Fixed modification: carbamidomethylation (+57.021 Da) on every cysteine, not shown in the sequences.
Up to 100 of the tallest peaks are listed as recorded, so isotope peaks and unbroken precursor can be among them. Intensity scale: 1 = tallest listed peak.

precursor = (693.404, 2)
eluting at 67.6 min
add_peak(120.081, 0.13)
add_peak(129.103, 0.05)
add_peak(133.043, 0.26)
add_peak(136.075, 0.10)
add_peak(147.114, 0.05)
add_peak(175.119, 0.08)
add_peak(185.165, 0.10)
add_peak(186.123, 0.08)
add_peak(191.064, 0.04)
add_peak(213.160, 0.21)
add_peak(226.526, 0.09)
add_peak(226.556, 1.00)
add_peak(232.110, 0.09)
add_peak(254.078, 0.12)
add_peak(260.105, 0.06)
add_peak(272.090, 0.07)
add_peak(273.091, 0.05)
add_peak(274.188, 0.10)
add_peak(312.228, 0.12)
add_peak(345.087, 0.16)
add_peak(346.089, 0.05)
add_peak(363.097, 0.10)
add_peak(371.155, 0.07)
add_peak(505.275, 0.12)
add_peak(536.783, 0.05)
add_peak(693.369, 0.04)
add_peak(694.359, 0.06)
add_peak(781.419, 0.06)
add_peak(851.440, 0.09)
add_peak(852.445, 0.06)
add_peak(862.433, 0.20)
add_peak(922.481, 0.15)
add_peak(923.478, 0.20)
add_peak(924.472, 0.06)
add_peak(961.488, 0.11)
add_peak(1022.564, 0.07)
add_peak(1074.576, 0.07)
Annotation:
213.160	b(2)
862.433	y(8)
312.228	b(3)
961.488	y(9)
274.188	y(2)
185.165	a(2)
175.119	y(1)
1074.576	y(10)
First choice: VIVIVGTVTDDVR
Chance of being right: 0.99
Mods: none
Molecular formula: C61H108N16O20
Cleavages seen: 6 of 12
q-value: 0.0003
Source protein: Large ribosomal subunit protein uL15/eL18 domain-containing protein (FOMPIDRAFT_1022488, S8FY46)
Measured neutral mass: 1384.793 Da
Order not fixed by the main ion series: V1-I2, G6-D11
Apparently also in the isolation window: DSCVAAFQWATK, 2+, precursor 692.32. Ions: y(1) 147.114, b(3) 363.097, y(4) 505.275, y(7) 851.440, y(8) 922.481

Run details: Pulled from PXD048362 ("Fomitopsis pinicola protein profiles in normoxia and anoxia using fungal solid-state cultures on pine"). Derived from Fomitopsis pinicola. Digestion: trypsin. MS/MS acquired on Orbitrap Exploris 480.